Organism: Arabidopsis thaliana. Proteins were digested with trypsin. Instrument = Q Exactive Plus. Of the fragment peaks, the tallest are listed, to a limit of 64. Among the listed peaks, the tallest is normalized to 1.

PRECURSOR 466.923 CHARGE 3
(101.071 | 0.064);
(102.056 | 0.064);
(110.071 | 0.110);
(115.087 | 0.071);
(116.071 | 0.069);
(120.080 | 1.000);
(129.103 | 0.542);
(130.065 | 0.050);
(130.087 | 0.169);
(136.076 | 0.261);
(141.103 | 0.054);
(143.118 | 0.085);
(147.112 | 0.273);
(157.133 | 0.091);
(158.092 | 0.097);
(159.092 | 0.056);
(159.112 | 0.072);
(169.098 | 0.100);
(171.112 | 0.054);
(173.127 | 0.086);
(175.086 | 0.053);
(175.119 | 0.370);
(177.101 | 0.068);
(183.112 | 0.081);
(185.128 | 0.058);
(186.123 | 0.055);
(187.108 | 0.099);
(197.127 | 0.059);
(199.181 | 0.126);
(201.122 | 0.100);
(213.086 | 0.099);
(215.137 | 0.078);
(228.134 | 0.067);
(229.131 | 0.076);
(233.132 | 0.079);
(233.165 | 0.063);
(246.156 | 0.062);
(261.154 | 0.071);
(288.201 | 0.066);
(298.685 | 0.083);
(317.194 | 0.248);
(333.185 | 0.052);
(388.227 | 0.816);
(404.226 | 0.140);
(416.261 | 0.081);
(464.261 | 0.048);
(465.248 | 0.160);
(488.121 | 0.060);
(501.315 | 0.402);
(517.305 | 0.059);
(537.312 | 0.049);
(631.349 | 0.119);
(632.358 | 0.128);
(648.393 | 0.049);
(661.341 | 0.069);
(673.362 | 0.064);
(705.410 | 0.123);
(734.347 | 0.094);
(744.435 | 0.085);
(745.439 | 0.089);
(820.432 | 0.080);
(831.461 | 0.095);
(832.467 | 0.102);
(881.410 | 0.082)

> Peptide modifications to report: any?
Modifications to report: none.

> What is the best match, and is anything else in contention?
QGKPAPDGFLAAAR
Posterior probability: 99%

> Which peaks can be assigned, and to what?
101.071	a1
120.080	immonium F
141.103	internal PA-CO
157.133	internal LA-CO
158.092	a2
169.098	internal PA
175.119	y1
185.128	internal LA
186.123	internal GK
213.086	internal PD
229.131	y2-NH3
246.156	y2
317.194	y3
388.227	y4
464.261	b5-H2O
465.248	b5-NH3
501.315	y5
705.410	y7
734.347	b8-NH3
820.432	y8
881.410	b9-NH3

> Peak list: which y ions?
y1, y2, y3, y4, y5, y7 and y8.